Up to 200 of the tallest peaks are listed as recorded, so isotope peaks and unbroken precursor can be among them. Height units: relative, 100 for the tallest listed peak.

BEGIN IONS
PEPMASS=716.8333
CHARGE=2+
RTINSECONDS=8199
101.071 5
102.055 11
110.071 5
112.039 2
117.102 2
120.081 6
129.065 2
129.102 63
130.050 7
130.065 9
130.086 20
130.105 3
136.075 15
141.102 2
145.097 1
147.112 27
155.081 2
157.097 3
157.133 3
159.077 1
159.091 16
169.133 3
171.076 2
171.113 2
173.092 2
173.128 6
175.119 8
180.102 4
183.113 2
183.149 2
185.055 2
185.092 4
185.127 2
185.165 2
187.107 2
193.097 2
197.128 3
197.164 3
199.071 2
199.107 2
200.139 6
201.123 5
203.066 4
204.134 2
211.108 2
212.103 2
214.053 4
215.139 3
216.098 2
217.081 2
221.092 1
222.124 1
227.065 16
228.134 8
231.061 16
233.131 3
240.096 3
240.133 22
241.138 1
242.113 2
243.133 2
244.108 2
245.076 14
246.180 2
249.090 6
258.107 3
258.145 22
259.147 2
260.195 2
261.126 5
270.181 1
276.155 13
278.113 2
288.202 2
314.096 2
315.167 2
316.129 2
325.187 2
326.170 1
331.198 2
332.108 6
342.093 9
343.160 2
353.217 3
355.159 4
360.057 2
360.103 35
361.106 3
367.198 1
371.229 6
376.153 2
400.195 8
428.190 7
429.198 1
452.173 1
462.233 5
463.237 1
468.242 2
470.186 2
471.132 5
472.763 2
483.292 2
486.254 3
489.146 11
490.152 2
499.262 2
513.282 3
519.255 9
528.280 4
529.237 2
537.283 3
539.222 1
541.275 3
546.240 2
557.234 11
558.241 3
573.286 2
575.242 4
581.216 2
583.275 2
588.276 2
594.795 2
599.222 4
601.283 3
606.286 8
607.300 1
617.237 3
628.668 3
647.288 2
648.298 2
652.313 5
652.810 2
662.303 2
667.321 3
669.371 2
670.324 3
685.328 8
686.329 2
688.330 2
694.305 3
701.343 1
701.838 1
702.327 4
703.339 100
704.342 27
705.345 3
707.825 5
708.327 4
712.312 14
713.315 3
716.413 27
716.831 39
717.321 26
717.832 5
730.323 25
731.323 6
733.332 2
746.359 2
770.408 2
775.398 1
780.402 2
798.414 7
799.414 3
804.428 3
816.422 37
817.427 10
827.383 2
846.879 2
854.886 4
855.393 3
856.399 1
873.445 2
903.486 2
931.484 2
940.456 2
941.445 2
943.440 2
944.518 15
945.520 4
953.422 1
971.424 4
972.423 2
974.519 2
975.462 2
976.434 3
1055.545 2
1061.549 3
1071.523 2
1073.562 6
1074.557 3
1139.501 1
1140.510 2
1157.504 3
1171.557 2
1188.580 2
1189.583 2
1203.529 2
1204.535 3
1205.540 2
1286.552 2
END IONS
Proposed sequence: (ac)-SDDEKLPSGWEK 99%
PTMs: acetylation on the N-terminus
Formula: C62H93N15O24
Monoisotopic mass: 1431.6518 Da
Precursor error: +0.2 ppm
Matched intensity: 65%
Cleavages seen: 11 of 11
Species: Danio rerio
Precursor neutral mass: 1431.652 Da
Residues whose order the peaks leave open: none
Labelled peaks: 102.06 (a1), 129.10 (y1-H2O), 130.05 (b1), 130.09 (y1-NH3), 147.11 (y1), 157.10 (int PS-CO), 159.09 (W immonium), 185.09 (int PS), 203.07 (int DD-CO), 217.08 (a2), 227.07 (b2-H2O), 231.06 (int DD), 242.11 (int PSG), 244.11 (int GW), 245.08 (b2), 258.15 (y2-H2O), 259.15 (y2-H2O isotope), 276.16 (y2), 316.13 (int WE), 332.11 (a3), 342.09 (b3-H2O), 353.22 (int EKL-H2O), 360.10 (b3), 361.11 (b3 isotope), 371.23 (int EKL), 428.19 (int PSGW), 429.20 (int PSGW isotope), 462.23 (y3), 463.24 (y3 isotope), 471.13 (b4-H2O), 472.76 (y8++), 486.25 (int DEKL), 489.15 (b4), 490.15 (b4 isotope), 519.26 (y4), 528.28 (y9-H2O++), 537.28 (y9++), 557.23 (int PSGWE), 558.24 (int PSGWE isotope), 588.28 (y5-H2O), 594.80 (y10++), 606.29 (y5), 617.24 (b5), 652.31 (y11++), 652.81 (y11++ isotope), 685.33 (y6-H2O), 686.33 (y6-H2O isotope), 702.33 (a6), 703.34 (y6), 704.34 (y6 isotope), 705.35 (y6 2nd isotope), 707.83 (p-H2O++), 708.33 (p-H2O++ isotope), 712.31 (b6-H2O), 713.32 (b6-H2O isotope), 716.83 (p++), 730.32 (b6), 731.32 (b6 isotope), 798.41 (y7-H2O), 799.41 (y7-H2O isotope), 816.42 (y7), 817.43 (y7 isotope), 827.38 (b7), 943.44 (a9), 944.52 (y8), 945.52 (y8 isotope), 953.42 (b9-H2O), 971.42 (b9), 972.42 (b9 isotope), 1055.55 (y9-H2O), 1073.56 (y9), 1074.56 (y9 isotope), 1139.50 (b10-H2O), 1140.51 (b10-H2O isotope), 1157.50 (b10), 1171.56 (y10-NH3), 1188.58 (y10), 1189.58 (y10 isotope), 1286.55 (b11)

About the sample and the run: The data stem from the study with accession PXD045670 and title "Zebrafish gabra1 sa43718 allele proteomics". This one is from Danio rerio. The sample: material: whole brain homogenate. Digestion: trypsin. Spectra from Q Exactive.